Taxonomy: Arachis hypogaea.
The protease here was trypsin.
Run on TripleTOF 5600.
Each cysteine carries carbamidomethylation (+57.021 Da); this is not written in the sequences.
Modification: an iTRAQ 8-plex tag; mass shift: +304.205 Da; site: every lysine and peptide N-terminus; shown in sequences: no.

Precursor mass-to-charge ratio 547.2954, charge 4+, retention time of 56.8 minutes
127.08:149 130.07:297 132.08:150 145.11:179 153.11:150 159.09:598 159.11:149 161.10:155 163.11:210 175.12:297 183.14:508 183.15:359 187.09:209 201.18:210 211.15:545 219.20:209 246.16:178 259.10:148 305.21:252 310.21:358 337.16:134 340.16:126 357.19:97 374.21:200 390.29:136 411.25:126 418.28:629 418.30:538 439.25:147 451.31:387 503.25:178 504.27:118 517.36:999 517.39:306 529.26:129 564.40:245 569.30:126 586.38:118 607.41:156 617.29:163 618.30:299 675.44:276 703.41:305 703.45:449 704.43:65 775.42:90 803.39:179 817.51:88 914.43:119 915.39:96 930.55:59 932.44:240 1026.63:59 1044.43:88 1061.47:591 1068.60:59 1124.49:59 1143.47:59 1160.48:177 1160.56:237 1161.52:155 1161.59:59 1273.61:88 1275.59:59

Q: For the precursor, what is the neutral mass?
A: M = (m/z − 1.00728) × 4 = 2185.152 Da.

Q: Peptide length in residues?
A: Peptide length = 15 residues.

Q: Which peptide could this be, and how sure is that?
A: IVWIPIVEEWNEQAR [very strong]

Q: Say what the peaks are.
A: 175.12 -> y1 | 246.16 -> y2 | 374.21 -> y3 | 503.25 -> y4 | 617.29 -> y5 | 803.39 -> y6 | 932.44 -> y7 | 1061.47 -> y8 | 1160.56 -> y9 | 1273.61 -> y10 | 418.30 -> b1 | 517.36 -> b2 | 703.45 -> b3 | 1026.63 -> b6 | 357.19 -> y3-NH3 | 914.43 -> y7-H2O | 915.39 -> y7-NH3 | 1044.43 -> y8-NH3 | 1143.47 -> y9-NH3 | 390.29 -> a1 | 675.44 -> a3 | 183.15 -> int(IP-CO) | 211.15 -> int(IP) | 310.21 -> int(PIV) | 439.25 -> int(PIVE) | 159.09 -> Imm-W | 305.21 -> cleaved tag